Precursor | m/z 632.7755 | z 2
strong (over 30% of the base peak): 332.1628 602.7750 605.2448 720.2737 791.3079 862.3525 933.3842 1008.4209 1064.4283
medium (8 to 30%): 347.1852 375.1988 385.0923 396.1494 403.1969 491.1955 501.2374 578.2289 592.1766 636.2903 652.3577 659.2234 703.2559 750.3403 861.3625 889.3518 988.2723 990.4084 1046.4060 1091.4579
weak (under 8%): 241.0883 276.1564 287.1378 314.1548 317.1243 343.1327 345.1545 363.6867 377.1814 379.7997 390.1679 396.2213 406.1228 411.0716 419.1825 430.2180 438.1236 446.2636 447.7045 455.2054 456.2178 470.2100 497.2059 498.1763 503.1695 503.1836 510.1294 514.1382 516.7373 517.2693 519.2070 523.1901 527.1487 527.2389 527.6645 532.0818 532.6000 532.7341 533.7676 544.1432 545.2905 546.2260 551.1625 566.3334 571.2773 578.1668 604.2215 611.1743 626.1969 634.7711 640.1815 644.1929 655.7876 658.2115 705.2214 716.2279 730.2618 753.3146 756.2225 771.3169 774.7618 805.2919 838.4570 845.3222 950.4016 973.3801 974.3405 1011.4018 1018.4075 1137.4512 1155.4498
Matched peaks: 314.15 is b3-H2O; 332.16 is b3; 345.15 is internal MAAA; 403.20 is b4; 456.22 is b5-H2O; 605.24 is y6; 703.26 is y7-NH3; 720.27 is y7; 791.31 is y8; 845.32 is y9-NH3; 862.35 is y9; 889.35 is b9; 933.38 is y10; 1046.41 is y11-H2O; 1064.43 is y11
Plausible peptides:
  SLMAAADNDGDGK	almost certain, 99%
Calculated mass: 1263.5401 Da
Explained intensity: 46%
Protein match: Parvalbumin (OCM, A0AAA9S2U4)
Measured neutral mass: 1263.536 Da
Order taken from the database: S1-L2, N8-D9, G10-K13

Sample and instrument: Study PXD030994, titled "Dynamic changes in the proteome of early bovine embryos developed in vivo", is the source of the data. The material is from Bos taurus. Conditions of this sample: strain: Holstein (donor dams); material: pooled embryos; setting: developed in vivo; time: 8-12 cell stage. Digestion was done with trypsin. Measurements were performed with timsTOF Pro as the instrument.